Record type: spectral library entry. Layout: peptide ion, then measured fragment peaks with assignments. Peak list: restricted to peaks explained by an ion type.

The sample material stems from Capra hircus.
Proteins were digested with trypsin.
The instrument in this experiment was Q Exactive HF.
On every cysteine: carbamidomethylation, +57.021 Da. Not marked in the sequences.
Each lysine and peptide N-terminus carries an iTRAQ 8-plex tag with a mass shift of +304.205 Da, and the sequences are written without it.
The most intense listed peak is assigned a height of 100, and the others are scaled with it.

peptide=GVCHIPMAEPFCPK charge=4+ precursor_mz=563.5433
102.055 16 E immonium
110.071 62 H immonium
133.043 86 C(cam) immonium
201.106 36 int. PM-28
217.134 36 int. PF-28
227.103 9 int. EP
229.100 41 int. PM
245.129 11 int. PF
274.688 49 y2(2+)
298.139 10 int. AEP
300.137 49 int. PMA
305.209 13 intact tag
362.233 12 b1
379.698 72 b4(2+)
429.181 39 int. PMAE
433.306 6 a2
436.240 56 b5(2+)
451.315 63 y1
461.298 32 b2
484.765 14 b6(2+)
526.233 8 int. PMAEP
548.367 100 y2
550.283 28 b7(2+)
585.803 17 b8(2+)
593.339 9 a3
621.330 51 b3
650.329 16 b9(2+)
708.401 7 y3
730.393 30 a4
758.389 92 b4
843.482 18 a5
871.474 63 b5
Conf.: 99%

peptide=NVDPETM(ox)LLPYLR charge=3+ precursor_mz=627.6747
136.076 6 Y immonium
175.119 30 y1
199.108 12 int. PE-28
227.103 17 int. PE
233.129 14 int. M(ox)L-28
249.090 6 int. TM(ox)
261.125 17 int. M(ox)L
271.177 14 y2-17
288.201 6 y2
305.211 7 intact tag
419.253 59 b1
434.243 5 y3-17
451.262 8 y3
490.322 13 a2
518.320 22 b2
531.294 19 y4-17
548.318 67 y4
633.348 100 b3
661.404 23 y5
774.484 16 y6
857.526 11 y7-64
859.445 15 b5
942.496 6 b6-18
958.565 12 y8-64
Conf.: 99%

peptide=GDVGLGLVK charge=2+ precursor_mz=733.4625
305.208 87 intact tag
362.230 21 b1
451.313 37 y1
477.257 100 b2
548.332 7 a3
550.382 14 y2
576.325 23 b3
633.346 49 b4
718.435 16 a5
720.482 11 y4
746.432 20 b5
803.452 60 b6
888.541 18 a7
890.591 9 y6
916.534 41 b7
1015.604 16 b8
Conf.: 99%

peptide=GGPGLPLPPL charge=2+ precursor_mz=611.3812
167.118 3 int. PP-28
195.113 3 int. PP
211.144 4 y2-18
229.155 100 y2
326.208 78 y3
362.231 9 b1
419.252 18 b2
573.325 35 b4
658.417 39 a5
686.411 60 b5
783.459 6 b6
868.553 11 a7
896.548 10 b7
Conf.: 99%

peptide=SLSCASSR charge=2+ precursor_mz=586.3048
112.087 18 R-17 immonium
133.043 31 C(cam) immonium
158.093 32 y1-17
175.119 100 y1
245.126 17 y2-17
319.108 15 int. SCA
332.158 17 y3-17
349.183 20 y3
392.240 44 b1
420.219 15 y4
477.330 11 a2
505.324 21 b2
563.227 13 y5-17
574.349 21 b3-18
577.303 17 prec-18(2+)
580.249 23 y5
667.282 56 y6
752.389 10 b4
780.375 38 y7
Conf.: 99%